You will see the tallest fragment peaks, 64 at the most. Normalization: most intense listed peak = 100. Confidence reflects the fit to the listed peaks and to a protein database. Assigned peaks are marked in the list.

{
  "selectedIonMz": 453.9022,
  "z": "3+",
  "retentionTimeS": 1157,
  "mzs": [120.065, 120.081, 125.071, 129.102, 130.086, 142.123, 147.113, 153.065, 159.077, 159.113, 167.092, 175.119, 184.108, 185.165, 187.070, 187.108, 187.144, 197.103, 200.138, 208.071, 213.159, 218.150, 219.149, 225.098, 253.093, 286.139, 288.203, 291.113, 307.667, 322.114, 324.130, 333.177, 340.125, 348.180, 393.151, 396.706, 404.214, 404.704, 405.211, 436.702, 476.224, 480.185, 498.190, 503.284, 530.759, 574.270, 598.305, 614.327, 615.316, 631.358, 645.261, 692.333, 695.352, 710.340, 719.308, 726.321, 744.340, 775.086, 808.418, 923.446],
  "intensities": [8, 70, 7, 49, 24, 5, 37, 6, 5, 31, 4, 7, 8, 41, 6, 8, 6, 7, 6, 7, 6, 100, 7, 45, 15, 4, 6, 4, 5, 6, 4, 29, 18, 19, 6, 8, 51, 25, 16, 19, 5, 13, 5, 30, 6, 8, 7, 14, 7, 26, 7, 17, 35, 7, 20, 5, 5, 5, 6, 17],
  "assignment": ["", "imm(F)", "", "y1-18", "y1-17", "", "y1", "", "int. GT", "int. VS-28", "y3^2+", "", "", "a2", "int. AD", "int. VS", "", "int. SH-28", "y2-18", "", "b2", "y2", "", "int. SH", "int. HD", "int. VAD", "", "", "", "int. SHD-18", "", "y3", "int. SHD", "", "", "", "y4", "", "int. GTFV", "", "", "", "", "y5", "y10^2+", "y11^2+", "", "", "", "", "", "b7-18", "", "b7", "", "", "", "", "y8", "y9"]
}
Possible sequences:
1. LVSHDGTFVADAK - almost certain
PTMs: none
Chemical formula: C60H94N16O20
Error: +1.3 ppm
Share of listed intensity explained: 68%
Cleavages seen: 10 of 12
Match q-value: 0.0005
Protein: Dipeptidyl-peptidase 5 (AFUA_2G09030, P0C959)
Residues the ladder does not order: L1-V2, G6-T7

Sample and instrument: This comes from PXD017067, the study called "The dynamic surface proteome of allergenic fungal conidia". Enzyme used for proteolysis: trypsin. The measurements were made on Q Exactive.